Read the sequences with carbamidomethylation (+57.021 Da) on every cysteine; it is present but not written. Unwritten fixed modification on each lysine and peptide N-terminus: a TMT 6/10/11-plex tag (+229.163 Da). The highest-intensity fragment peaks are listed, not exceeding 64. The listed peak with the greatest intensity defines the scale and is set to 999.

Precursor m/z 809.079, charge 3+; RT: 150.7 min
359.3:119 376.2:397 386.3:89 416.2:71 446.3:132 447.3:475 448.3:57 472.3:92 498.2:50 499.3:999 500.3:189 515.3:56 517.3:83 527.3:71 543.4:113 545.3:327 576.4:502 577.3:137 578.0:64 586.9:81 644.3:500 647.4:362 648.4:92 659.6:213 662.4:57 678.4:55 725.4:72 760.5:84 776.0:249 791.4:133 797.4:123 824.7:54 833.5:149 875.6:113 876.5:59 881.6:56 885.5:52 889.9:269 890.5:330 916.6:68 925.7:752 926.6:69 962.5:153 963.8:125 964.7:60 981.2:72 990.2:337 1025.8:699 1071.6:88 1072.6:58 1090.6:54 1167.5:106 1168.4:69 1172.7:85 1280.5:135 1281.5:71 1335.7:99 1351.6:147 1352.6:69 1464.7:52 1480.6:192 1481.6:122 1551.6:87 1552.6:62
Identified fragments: 376.2: y1 +K, 447.3: y2 +A, 576.4: y3 +E, 647.4: y4 +A, 760.5: y5 +L, 875.6: y6 +D, 962.5: y7 +S, 1090.6: y8 +Q, 963.8: y15²⁺, 386.3: b2 +GV, 499.3: b3 +I, 725.4: b5 +PE, 885.5: b6 +C, 1071.6: b8 +GE, 1172.7: b9 +T, 586.9: b9²⁺, 1335.7: b10 +Y, 776.0: b12²⁺ +QS, 833.5: b13²⁺ +D, 889.9: b14²⁺ +L, 925.7: b15²⁺ +A, 990.2: b16²⁺ +E, 1025.8: b17²⁺ +A, 359.3: y1-NH3, 578.0: b9-H2O²⁺, 659.6: b10-H2O²⁺, 916.6: b15-H2O²⁺, 981.2: b16-H2O²⁺, 448.3: y2 13C, 500.3: b3 13C, 577.3: y3 13C, 648.4: y4 13C, 876.5: y6 13C
Peptide call: GVIPECGETYQSDLAEAK, near certain
Modified residues: only the fixed ones | Molecular formula: C99[13C]8H171N23[15N]2O36S | Calculated monoisotopic mass: 2424.2248 Da | Intensity explained: 67% | Backbone bonds with an ion: 14 of 17 | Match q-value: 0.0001 | Precursor neutral mass: 2424.215 Da | Stretches of unproven order: G1-V2, P4-E5, G7-E8

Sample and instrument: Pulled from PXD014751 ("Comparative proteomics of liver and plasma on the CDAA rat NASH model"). The sample under study is from Rattus norvegicus. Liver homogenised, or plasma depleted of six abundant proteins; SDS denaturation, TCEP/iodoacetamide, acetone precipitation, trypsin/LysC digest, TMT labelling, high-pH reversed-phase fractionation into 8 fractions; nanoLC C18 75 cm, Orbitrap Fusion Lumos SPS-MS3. The sample: strain: Han Wistar (RjHan:WI); time: 12 weeks on diet; diet: CDAA and CSAA animals mixed in one TMT plex. The enzyme used for digestion was trypsin. Mass spectrometer Orbitrap Fusion Lumos, fragmentation CID. Expect fragment mass errors of up to 0.5 m/z.